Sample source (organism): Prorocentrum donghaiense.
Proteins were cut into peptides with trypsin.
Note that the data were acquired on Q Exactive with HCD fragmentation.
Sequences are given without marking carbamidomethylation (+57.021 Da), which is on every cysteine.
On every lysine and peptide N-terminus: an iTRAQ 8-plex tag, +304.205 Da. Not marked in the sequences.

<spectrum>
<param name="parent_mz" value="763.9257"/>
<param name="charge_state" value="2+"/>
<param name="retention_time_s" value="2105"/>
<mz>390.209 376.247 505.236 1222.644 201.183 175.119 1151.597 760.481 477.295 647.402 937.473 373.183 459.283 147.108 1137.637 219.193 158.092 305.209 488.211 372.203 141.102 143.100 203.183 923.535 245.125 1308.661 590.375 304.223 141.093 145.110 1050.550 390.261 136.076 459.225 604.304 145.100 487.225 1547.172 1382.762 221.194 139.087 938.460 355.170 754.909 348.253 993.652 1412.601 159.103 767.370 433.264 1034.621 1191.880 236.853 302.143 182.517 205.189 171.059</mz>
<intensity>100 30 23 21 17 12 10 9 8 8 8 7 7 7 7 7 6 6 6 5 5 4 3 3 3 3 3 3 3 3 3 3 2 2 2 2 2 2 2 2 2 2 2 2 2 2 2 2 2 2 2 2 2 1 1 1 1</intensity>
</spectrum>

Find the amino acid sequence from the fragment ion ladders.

With m/z 763.9257 and charge 2+, the precursor has a neutral mass of 1525.837 Da.

We read the y series from the C-terminus, starting from water plus a proton (19.018):
y1 175.119: +156.101 = R
y ion 390.209: +215.090 = possibly N + T, or Q + S (order not shown)
y ion 505.236: +115.027 = maybe D
y ion 604.304: +99.068 = V
y ion 767.370: +163.066 = Y
y ion 937.473: +170.103 = possibly A + V, or G + L/I (order not shown)
y ion 1050.550: +113.077 = L/I
y ion 1151.597: +101.047 = T
From the last y ion up to MH+: 375.25 = A with the terminal +304.21

b ladder, starting at 1.007 for a proton, read from the N-terminus:
b1 376.247: +375.240 = A with the terminal +304.21
b2 477.295: +101.048 = T
b3 590.375: +113.080 = L/I
b4 647.402: +57.027 = G
b5 760.481: +113.079 = L/I
b6 923.535: +163.054 = Y
b8 1137.637: +214.102 = possibly D + V (order not shown)

Partial sequence: ATLGLYV(115.027 Da)(215.090 Da)R. L stands for leucine or isoleucine, which have the same mass.

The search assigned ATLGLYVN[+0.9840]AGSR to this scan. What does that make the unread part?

Gap 115.027 -> N[+0.9840] (115.027)
Gap 215.090 -> AGS (215.091)
Calculated mass 1525.841 Da; observed 1525.837 Da.

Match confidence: confident
Matched peaks:
m/z 390.209: y4
m/z 376.247: b1
m/z 505.236: y5
m/z 175.119: y1
m/z 1151.597: y11
m/z 760.481: b5
m/z 477.295: b2
m/z 647.402: b4
m/z 937.473: y9
m/z 373.183: y4-NH3
m/z 459.283: b2-H2O
m/z 1137.637: b8
m/z 158.092: y1-NH3
m/z 305.209: tag ion
m/z 488.211: y5-NH3
m/z 372.203: y4-H2O
m/z 923.535: b6
m/z 245.125: y2-NH3
m/z 590.375: b3
m/z 1050.550: y10
m/z 136.076: Imm-Y
m/z 604.304: y6
m/z 487.225: y5-H2O
m/z 754.909: precursor-H2O^2+
m/z 348.253: a1
m/z 767.370: y7
m/z 302.143: y3-NH3